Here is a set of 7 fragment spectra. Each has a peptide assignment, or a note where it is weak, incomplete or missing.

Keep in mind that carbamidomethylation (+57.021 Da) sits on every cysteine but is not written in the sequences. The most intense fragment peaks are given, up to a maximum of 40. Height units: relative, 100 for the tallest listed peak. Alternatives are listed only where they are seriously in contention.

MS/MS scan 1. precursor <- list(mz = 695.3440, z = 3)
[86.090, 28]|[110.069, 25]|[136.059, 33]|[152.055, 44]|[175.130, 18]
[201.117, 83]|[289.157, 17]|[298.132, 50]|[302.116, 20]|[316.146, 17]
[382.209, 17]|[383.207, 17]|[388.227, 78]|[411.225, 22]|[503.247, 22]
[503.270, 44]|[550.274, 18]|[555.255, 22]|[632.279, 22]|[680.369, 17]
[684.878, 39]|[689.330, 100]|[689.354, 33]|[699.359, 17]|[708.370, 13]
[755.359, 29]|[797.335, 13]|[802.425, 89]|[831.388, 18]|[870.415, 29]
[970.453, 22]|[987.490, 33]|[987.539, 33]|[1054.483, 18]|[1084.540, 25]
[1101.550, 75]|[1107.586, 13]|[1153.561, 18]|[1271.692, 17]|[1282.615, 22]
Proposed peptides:
1) DISLGDDPGINGQLWDVNR (confidence 90%)
PTMs: none
Mass error: +6.3 ppm
Matched intensity: 43%
Order not fixed by the main ion series: D1-S3, L4-I10, G12-Q13, N18-R19
Peak labels:
[86.090, 28] "unassigned"|[110.069, 25] "unassigned"|[136.059, 33] "unassigned"|[152.055, 44] "unassigned"|[175.130, 18] "unassigned"
[201.117, 83] "unassigned"|[289.157, 17] "y2+"|[298.132, 50] "b3-H2O+"|[302.116, 20] "unassigned"|[316.146, 17] "b3+"
[382.209, 17] "unassigned"|[383.207, 17] "unassigned"|[388.227, 78] "y3+"|[411.225, 22] "b4-H2O+"|[503.247, 22] "y4+"
[503.270, 44] "unassigned"|[550.274, 18] "unassigned"|[555.255, 22] "unassigned"|[632.279, 22] "unassigned"|[680.369, 17] "unassigned"
[684.878, 39] "unassigned"|[689.330, 100] "y5+"|[689.354, 33] "unassigned"|[699.359, 17] "unassigned"|[708.370, 13] "unassigned"
[755.359, 29] "unassigned"|[797.335, 13] "unassigned"|[802.425, 89] "y6+"|[831.388, 18] "unassigned"|[870.415, 29] "unassigned"
[970.453, 22] "y8-NH3+"|[987.490, 33] "y8+"|[987.539, 33] "unassigned"|[1054.483, 18] "unassigned"|[1084.540, 25] "unassigned"
[1101.550, 75] "y9+"|[1107.586, 13] "unassigned"|[1153.561, 18] "unassigned"|[1271.692, 17] "unassigned"|[1282.615, 22] "b13+"

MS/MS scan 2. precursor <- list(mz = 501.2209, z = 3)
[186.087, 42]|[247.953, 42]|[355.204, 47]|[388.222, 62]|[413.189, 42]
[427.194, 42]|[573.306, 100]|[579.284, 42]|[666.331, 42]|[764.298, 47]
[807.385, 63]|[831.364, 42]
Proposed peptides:
1) AGGGS(ph)ATLSM(ox)GQAAAR (confidence 35%)
2) AGGGSAT(ph)LSM(ox)GQAAAR (confidence 20%)
3) none of these (confidence 45%)
Peak labels, assuming the first:
[186.087, 42] "b3+"|[247.953, 42] "unassigned"|[355.204, 47] "unassigned"|[388.222, 62] "unassigned"|[413.189, 42] "unassigned"
[427.194, 42] "unassigned"|[573.306, 100] "y6+"|[579.284, 42] "unassigned"|[666.331, 42] "unassigned"|[764.298, 47] "b9-H2O+"
[807.385, 63] "y8+"|[831.364, 42] "b10-H3PO4+"

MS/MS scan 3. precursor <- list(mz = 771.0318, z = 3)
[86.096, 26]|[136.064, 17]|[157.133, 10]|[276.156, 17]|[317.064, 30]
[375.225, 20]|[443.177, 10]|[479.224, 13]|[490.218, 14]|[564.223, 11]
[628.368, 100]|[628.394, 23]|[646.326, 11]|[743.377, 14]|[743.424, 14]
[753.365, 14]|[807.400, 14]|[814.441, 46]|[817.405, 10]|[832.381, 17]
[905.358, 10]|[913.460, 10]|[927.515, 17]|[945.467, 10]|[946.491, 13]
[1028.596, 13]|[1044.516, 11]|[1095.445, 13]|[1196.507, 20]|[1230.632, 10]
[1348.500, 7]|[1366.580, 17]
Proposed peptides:
1) IAAGDTS(ph)NLGDTSTLADPGVVEK (confidence 30%)
2) IAAGDTSNLGDTS(ph)TLADPGVVEK (confidence 20%)
3) IAAGDTSNLGDT(ph)STLADPGVVEK (confidence 15%)
4) IAAGDT(ph)SNLGDTSTLADPGVVEK (confidence 15%)
5) none of these (confidence 20%)
Peak labels, assuming the first:
[86.096, 26] "imm. L/I"|[136.064, 17] "unassigned"|[157.133, 10] "a2+"|[276.156, 17] "y2+"|[317.064, 30] "unassigned"
[375.225, 20] "y3+"|[443.177, 10] "unassigned"|[479.224, 13] "unassigned"|[490.218, 14] "unassigned"|[564.223, 11] "unassigned"
[628.368, 100] "y6+"|[628.394, 23] "unassigned"|[646.326, 11] "unassigned"|[743.377, 14] "unassigned"|[743.424, 14] "unassigned"
[753.365, 14] "unassigned"|[807.400, 14] "unassigned"|[814.441, 46] "y8+"|[817.405, 10] "unassigned"|[832.381, 17] "unassigned"
[905.358, 10] "unassigned"|[913.460, 10] "unassigned"|[927.515, 17] "y9+"|[945.467, 10] "unassigned"|[946.491, 13] "unassigned"
[1028.596, 13] "unassigned"|[1044.516, 11] "unassigned"|[1095.445, 13] "b11+"|[1196.507, 20] "unassigned"|[1230.632, 10] "unassigned"
[1348.500, 7] "unassigned"|[1366.580, 17] "unassigned"

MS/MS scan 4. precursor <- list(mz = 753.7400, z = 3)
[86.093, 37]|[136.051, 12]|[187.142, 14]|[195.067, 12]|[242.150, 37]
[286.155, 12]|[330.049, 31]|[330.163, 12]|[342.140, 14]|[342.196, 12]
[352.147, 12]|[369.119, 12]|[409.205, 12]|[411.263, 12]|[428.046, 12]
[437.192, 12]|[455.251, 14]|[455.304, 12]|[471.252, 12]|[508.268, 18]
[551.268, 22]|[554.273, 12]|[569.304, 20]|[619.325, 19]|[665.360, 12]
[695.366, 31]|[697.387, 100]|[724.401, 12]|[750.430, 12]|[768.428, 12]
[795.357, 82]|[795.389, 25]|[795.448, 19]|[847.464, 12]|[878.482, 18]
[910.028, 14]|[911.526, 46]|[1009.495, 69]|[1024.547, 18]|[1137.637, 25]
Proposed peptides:
1) LQQPDIVETLITLPET(ph)QLK (confidence 90%)
PTMs: phosphorylation on T16
Mass error: +7.6 ppm
Matched intensity: 47%
Order not fixed by the main ion series: L1-Q2, Q3-I6, V7-T9, T12-L13, P14-K19
Peak labels:
[86.093, 37] "unassigned"|[136.051, 12] "unassigned"|[187.142, 14] "unassigned"|[195.067, 12] "unassigned"|[242.150, 37] "b2+"
[286.155, 12] "unassigned"|[330.049, 31] "unassigned"|[330.163, 12] "unassigned"|[342.140, 14] "unassigned"|[342.196, 12] "unassigned"
[352.147, 12] "unassigned"|[369.119, 12] "unassigned"|[409.205, 12] "unassigned"|[411.263, 12] "unassigned"|[428.046, 12] "unassigned"
[437.192, 12] "unassigned"|[455.251, 14] "unassigned"|[455.304, 12] "unassigned"|[471.252, 12] "unassigned"|[508.268, 18] "unassigned"
[551.268, 22] "y4-H2O+"|[554.273, 12] "unassigned"|[569.304, 20] "unassigned"|[619.325, 19] "unassigned"|[665.360, 12] "unassigned"
[695.366, 31] "b6+"|[697.387, 100] "y6-H3PO4+"|[724.401, 12] "unassigned"|[750.430, 12] "unassigned"|[768.428, 12] "unassigned"
[795.357, 82] "y6+"|[795.389, 25] "unassigned"|[795.448, 19] "unassigned"|[847.464, 12] "unassigned"|[878.482, 18] "unassigned"
[910.028, 14] "unassigned"|[911.526, 46] "y8-H3PO4+"|[1009.495, 69] "y8+"|[1024.547, 18] "b9+"|[1137.637, 25] "b10+"

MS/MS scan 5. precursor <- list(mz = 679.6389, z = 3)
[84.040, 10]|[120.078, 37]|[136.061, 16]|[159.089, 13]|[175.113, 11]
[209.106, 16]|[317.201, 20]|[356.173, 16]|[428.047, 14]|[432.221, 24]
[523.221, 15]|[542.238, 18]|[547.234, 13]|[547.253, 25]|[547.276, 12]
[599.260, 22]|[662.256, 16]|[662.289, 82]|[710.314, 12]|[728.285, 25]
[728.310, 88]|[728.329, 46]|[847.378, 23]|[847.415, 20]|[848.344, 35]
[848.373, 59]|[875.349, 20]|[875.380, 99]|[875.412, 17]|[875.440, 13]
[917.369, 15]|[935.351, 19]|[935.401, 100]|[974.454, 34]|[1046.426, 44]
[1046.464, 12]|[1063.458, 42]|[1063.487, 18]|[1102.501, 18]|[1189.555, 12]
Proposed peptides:
1) AHFDAGEFVQSWDDDAAR (confidence 99%)
PTMs: none
Mass error: +14.1 ppm
Matched intensity: 66%
Order not fixed by the main ion series: A1-H2, D4-A5, A16-R18
Peak labels:
[84.040, 10] "unassigned"|[120.078, 37] "unassigned"|[136.061, 16] "unassigned"|[159.089, 13] "imm. W"|[175.113, 11] "unassigned"
[209.106, 16] "b2+"|[317.201, 20] "y3+"|[356.173, 16] "b3+"|[428.047, 14] "unassigned"|[432.221, 24] "y4+"
[523.221, 15] "y9-H2O++"|[542.238, 18] "b5+"|[547.234, 13] "unassigned"|[547.253, 25] "y5+"|[547.276, 12] "unassigned"
[599.260, 22] "b6+"|[662.256, 16] "unassigned"|[662.289, 82] "y6+"|[710.314, 12] "unassigned"|[728.285, 25] "unassigned"
[728.310, 88] "b7+"|[728.329, 46] "unassigned"|[847.378, 23] "a8+"|[847.415, 20] "unassigned"|[848.344, 35] "y7+"
[848.373, 59] "unassigned"|[875.349, 20] "unassigned"|[875.380, 99] "b8+"|[875.412, 17] "unassigned"|[875.440, 13] "unassigned"
[917.369, 15] "y8-H2O+"|[935.351, 19] "unassigned"|[935.401, 100] "y8+"|[974.454, 34] "b9+"|[1046.426, 44] "y9-NH3+"
[1046.464, 12] "unassigned"|[1063.458, 42] "y9+"|[1063.487, 18] "unassigned"|[1102.501, 18] "b10+"|[1189.555, 12] "b11+"

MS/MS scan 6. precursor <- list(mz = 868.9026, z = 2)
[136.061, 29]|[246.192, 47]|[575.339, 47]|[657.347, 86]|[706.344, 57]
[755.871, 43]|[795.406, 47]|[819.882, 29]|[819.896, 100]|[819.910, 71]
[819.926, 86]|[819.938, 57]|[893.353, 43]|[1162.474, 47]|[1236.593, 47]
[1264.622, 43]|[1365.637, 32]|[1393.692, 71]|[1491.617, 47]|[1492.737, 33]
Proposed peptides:
1) (pyro)-QDVPS(ph)FRPGDTVEVK (confidence 90%)
PTMs: cyclisation to pyroglutamate on the N-terminus and phosphorylation on S5
Mass error: +5.1 ppm
Matched intensity: 45%
Order not fixed by the main ion series: Q1-D2, P4-R7, P8-D10, T11-E13, V14-K15
Peak labels:
[136.061, 29] "unassigned"|[246.192, 47] "unassigned"|[575.339, 47] "y5+"|[657.347, 86] "y12-H3PO4++"|[706.344, 57] "y12++"
[755.871, 43] "y13++"|[795.406, 47] "unassigned"|[819.882, 29] "unassigned"|[819.896, 100] "unassigned"|[819.910, 71] "parent-H3PO4++"
[819.926, 86] "unassigned"|[819.938, 57] "unassigned"|[893.353, 43] "b7+"|[1162.474, 47] "b10+"|[1236.593, 47] "unassigned"
[1264.622, 43] "unassigned"|[1365.637, 32] "unassigned"|[1393.692, 71] "unassigned"|[1491.617, 47] "b13+"|[1492.737, 33] "y13-H2O+"

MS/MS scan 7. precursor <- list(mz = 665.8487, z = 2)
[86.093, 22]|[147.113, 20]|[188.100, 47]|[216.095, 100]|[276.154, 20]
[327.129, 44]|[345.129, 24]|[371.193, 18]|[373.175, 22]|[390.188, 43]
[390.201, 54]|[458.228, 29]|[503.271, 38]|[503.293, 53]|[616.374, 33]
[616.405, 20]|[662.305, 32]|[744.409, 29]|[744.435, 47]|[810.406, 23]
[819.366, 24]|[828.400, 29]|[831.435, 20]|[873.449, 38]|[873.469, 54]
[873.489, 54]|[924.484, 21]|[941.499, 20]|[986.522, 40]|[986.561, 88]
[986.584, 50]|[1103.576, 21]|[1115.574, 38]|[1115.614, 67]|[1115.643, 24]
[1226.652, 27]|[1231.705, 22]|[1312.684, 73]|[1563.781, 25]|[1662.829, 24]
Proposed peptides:
1) NTELEQLINEK (confidence 99%)
PTMs: none
Mass error: +3.9 ppm
Matched intensity: 53%
Order not fixed by the main ion series: N1-T2
Peak labels:
[86.093, 22] "unassigned"|[147.113, 20] "y1+"|[188.100, 47] "a2+"|[216.095, 100] "b2+"|[276.154, 20] "y2+"
[327.129, 44] "b3-H2O+"|[345.129, 24] "unassigned"|[371.193, 18] "int(LEQ)"|[373.175, 22] "y3-NH3+"|[390.188, 43] "unassigned"
[390.201, 54] "y3+"|[458.228, 29] "b4+"|[503.271, 38] "unassigned"|[503.293, 53] "y4+"|[616.374, 33] "y5+"
[616.405, 20] "unassigned"|[662.305, 32] "unassigned"|[744.409, 29] "unassigned"|[744.435, 47] "y6+"|[810.406, 23] "b7-H2O+"
[819.366, 24] "unassigned"|[828.400, 29] "b7+"|[831.435, 20] "unassigned"|[873.449, 38] "unassigned"|[873.469, 54] "y7+"
[873.489, 54] "unassigned"|[924.484, 21] "b8-NH3+"|[941.499, 20] "b8+"|[986.522, 40] "unassigned"|[986.561, 88] "y8+"
[986.584, 50] "unassigned"|[1103.576, 21] "unassigned"|[1115.574, 38] "unassigned"|[1115.614, 67] "y9+"|[1115.643, 24] "unassigned"
[1226.652, 27] "unassigned"|[1231.705, 22] "unassigned"|[1312.684, 73] "unassigned"|[1563.781, 25] "unassigned"|[1662.829, 24] "unassigned"

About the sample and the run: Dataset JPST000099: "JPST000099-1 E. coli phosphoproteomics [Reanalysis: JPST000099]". Sample: Escherichia coli. The proteins had been digested by trypsin. These spectra were measured on TripleTOF 5600.